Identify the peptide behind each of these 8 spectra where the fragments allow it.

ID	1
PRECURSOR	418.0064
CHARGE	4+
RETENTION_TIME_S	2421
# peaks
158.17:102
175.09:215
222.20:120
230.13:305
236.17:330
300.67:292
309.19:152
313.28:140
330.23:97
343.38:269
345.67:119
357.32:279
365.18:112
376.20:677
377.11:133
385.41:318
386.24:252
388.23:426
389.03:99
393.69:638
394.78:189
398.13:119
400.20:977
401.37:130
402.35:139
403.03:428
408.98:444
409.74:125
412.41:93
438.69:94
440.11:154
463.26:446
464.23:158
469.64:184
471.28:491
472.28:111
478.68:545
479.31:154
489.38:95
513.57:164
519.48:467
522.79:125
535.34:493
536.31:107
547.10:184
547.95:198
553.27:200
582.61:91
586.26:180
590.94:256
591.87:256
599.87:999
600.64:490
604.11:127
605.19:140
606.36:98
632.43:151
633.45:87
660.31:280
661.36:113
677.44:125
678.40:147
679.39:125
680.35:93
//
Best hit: LK(tmt)EIEHNLSK(tmt), 99%
Annotated peaks:
b2^2 236.17
b4^2 or y7^3 357.32
y1 376.20
y1 13C 377.11
y8^3 400.20
b8^3 403.03
y2 463.26
y2 13C 464.23
b2 471.28
b2 13C 472.28
y6^2 478.68
y9^3 519.48
y7^2 535.34
y8^2 599.87
b8^2 604.11

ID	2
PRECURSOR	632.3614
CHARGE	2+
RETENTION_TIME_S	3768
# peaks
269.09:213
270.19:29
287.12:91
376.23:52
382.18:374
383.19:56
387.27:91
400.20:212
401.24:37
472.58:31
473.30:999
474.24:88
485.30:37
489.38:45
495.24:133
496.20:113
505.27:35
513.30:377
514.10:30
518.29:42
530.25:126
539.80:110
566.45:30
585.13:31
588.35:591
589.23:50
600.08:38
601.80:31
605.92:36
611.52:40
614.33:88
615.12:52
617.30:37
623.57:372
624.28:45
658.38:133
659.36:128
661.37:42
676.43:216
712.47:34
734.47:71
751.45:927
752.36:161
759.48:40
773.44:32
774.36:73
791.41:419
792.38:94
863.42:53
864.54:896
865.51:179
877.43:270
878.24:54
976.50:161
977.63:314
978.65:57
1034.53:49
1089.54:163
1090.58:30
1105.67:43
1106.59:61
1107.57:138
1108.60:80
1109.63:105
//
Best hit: NATIIYDPK(tmt), 99%
Annotated peaks:
b3-H2O 269.09
b3 287.12
b4-H2O 382.18
b4 400.20
b4 13C 401.24
y2 473.30
y2 13C 474.24
a5 485.30
y6^2 489.38
b5-H2O 495.24
b5 513.30
b5 13C 514.10
y7^2 539.80
y3 588.35
y3 13C 589.23
prec-H2O^2 623.57
b6-H2O 658.38
b6 676.43
y4-NH3 734.47
y4 751.45
y4 13C 752.36
b7-H2O 773.44
b7-NH3 774.36
b7 791.41
b7 13C 792.38
y5 864.54
y5 13C 865.51
y6 977.63
y6 13C 978.65

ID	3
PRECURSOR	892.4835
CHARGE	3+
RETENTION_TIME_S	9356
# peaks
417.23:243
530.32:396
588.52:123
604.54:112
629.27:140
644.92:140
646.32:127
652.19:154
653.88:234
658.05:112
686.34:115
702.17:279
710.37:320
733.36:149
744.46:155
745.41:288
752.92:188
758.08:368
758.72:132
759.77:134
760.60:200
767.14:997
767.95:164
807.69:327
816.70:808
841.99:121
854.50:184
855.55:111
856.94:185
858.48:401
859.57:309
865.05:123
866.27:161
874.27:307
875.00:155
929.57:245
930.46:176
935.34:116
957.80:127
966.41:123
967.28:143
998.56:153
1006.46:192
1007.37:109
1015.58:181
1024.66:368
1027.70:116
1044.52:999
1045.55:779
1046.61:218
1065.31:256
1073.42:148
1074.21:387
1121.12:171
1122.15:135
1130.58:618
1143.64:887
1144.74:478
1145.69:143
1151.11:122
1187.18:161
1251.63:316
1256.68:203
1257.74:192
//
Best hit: VTELEDK(tmt)FDLLVDANDVILER, 99%
Annotated peaks:
y3 417.23
y4 530.32
y5 or y11^2 629.27
b9^2 653.88
b10^2 710.37
y6 744.46
y17^3 745.41
b11-H2O^2 758.08
b11^2 767.14
b12^2 or y14^2 816.70
y7 858.48
b13-H2O^2 865.05
b13^2 874.27
y8 929.57
y8 13C 930.46
b15^2 966.41
y9 1044.52
y9 13C 1045.55
b18-H2O^2 1121.12
b18^2 1130.58
y10 1143.64
y10 13C 1144.74
b20^2 1251.63
y11 1256.68
y11 13C 1257.74

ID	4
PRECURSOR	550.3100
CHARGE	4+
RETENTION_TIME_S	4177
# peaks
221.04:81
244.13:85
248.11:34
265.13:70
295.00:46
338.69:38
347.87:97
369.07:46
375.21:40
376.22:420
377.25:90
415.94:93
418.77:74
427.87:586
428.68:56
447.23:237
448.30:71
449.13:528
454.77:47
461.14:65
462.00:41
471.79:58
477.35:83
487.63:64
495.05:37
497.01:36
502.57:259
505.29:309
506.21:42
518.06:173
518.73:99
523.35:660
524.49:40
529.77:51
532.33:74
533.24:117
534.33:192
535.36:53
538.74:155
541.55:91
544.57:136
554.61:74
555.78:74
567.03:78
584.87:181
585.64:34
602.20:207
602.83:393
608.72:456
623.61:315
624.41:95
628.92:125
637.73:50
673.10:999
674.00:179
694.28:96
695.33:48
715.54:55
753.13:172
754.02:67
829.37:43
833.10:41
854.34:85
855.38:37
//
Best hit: K(tmt)AHEILPNLVC(cam)C(cam)SAK(tmt), 80%; else (tmt)-KAHEILPNLVC(cam)C(cam)SAK(tmt), 15%
Annotated peaks under the best match:
y1 376.22
y1 13C 377.25
y5^2 427.87
y2 447.23
y2 13C 448.30
b10^3 449.13
y6^2 477.35
b11^3 502.57
y3 534.33
y3 13C 535.36
b8^2 567.03
b13^3 or y13-H2O^3 584.87
b9^2 623.61
b10^2 673.10
y4 694.28
b11^2 753.13
b12^2 833.10
y5 854.34
y5 13C 855.38

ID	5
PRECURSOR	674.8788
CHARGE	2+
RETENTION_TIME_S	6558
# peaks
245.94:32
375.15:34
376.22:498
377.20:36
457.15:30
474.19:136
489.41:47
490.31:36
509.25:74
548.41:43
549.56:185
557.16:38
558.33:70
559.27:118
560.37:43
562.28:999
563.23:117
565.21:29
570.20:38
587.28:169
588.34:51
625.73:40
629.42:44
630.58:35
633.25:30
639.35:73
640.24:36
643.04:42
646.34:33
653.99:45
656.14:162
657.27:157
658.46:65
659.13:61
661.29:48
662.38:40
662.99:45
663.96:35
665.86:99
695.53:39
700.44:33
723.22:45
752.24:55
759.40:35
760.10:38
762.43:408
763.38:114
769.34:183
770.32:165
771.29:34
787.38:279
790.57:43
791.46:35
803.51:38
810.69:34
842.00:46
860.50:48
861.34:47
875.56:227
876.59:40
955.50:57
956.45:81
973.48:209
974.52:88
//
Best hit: MNEVISLWK(tmt), 99%
Annotated peaks:
b3 375.15
y1 376.22
y1 13C 377.20
b4-NH3 457.15
b4 474.19
a5 559.27
y2 562.28
y2 13C 563.23
b5-NH3 570.20
b5 587.28
b5 13C 588.34
a6 646.34
prec-H2O^2 665.86
a7 759.40
y4 762.43
y4 13C 763.38
b7-H2O 769.34
b7 787.38
y5 875.56
y5 13C 876.59
b8-H2O 955.50
b8-NH3 956.45
b8 973.48

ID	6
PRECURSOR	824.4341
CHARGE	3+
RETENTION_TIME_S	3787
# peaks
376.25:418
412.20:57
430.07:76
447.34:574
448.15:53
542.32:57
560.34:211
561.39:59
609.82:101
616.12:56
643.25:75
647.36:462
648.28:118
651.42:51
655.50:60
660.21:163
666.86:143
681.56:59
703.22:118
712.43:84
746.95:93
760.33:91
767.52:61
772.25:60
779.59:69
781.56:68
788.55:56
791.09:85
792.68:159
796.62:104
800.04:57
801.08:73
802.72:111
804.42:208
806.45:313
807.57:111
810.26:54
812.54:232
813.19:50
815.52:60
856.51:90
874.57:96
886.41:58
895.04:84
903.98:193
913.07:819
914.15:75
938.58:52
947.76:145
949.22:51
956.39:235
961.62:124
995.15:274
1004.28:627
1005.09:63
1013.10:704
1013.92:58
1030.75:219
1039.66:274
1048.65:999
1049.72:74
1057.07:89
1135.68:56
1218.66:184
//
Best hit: K(tmt)SSELDASDSSSSSNLSLAK(tmt), 90%; else (tmt)-KSSELDASDSSSSSNLSLAK(tmt), 5%
Annotated peaks under the best match:
y1 376.25
y2 447.34
y2 13C 448.15
y3-H2O 542.32
y3 560.34
y3 13C 561.39
y4 647.36
y4 13C 648.28
y11^2 655.50
b12^2 712.43
b13-H2O^2 746.95
b15^2 or y6-H2O 856.51
y6 874.57
b16-H2O^2 903.98
b16^2 913.07
b17^2 956.39
y7 961.62
b18^2 1013.10
b19-H2O^2 1039.66
y8 1048.65
y8 13C 1049.72
y9 1135.68

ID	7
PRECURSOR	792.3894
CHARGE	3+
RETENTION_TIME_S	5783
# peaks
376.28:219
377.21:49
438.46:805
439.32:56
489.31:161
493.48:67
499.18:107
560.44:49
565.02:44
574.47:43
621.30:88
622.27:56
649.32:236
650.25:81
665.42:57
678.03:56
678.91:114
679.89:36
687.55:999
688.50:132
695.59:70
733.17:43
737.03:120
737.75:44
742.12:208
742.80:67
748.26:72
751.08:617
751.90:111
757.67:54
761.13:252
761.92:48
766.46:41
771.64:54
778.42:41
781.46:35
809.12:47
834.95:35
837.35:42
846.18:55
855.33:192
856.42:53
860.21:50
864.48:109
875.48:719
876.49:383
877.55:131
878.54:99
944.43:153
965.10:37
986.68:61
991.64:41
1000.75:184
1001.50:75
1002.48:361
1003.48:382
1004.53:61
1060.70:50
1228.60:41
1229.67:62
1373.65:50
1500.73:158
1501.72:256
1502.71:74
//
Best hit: SEHGPISFFPESGQPEC(cam)LK(tmt), 99%
Annotated peaks:
y1 376.28
y1 13C 377.21
y5^2 438.46
y2 489.31
y8^2 574.47
b6 621.30
y3 649.32
y3 13C 650.25
y10^2 687.55
b14-H2O^2 or b14-NH3^2 742.12
b14^2 751.08
y11^2 761.13
y4 778.42
b8-H2O 837.35
b8 855.33
b8 13C 856.42
y5 875.48
y5 13C 876.49
b18^2 1000.75
b9 1002.48
y6 1003.48
y6 13C 1004.53
b11 1228.60
y10 1373.65
b14 1500.73

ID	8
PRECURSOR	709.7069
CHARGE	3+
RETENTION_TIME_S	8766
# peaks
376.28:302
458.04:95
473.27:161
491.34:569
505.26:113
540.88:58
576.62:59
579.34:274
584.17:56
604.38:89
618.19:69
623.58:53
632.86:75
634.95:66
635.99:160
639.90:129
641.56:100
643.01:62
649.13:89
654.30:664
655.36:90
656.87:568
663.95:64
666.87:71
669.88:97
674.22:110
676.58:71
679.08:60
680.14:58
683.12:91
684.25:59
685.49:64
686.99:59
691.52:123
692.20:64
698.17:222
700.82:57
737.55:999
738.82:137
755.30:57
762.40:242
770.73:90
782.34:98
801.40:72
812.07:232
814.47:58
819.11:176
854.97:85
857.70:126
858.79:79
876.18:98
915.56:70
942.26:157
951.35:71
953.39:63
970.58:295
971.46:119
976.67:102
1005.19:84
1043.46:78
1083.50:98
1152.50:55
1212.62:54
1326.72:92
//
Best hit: LLADTDDLILENFYDK(tmt), 99%
Annotated peaks:
y1 376.28
y2-H2O 473.27
y2 491.34
y7^2 579.34
y8^2 635.99
y3 654.30
y3 13C 655.36
b12^2 663.95
b13^2 737.55
y4 801.40
b14^2 819.11
b9 970.58
b9 13C 971.46
b10 1083.50
b11 1212.62
b12 1326.72

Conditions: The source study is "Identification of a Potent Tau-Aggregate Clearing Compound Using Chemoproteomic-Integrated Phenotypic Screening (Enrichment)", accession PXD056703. Organism: Homo sapiens. Conditions of this sample: strain: SH-SY5Y; material: cell lysate; extract: streptavidin enrichment of probe-labelled proteins. Enzymatic digestion was performed using trypsin. Mass spectrometer: Orbitrap Fusion Lumos. Fragmentation method: CID. Fragment m/z values are accurate only to about 0.5.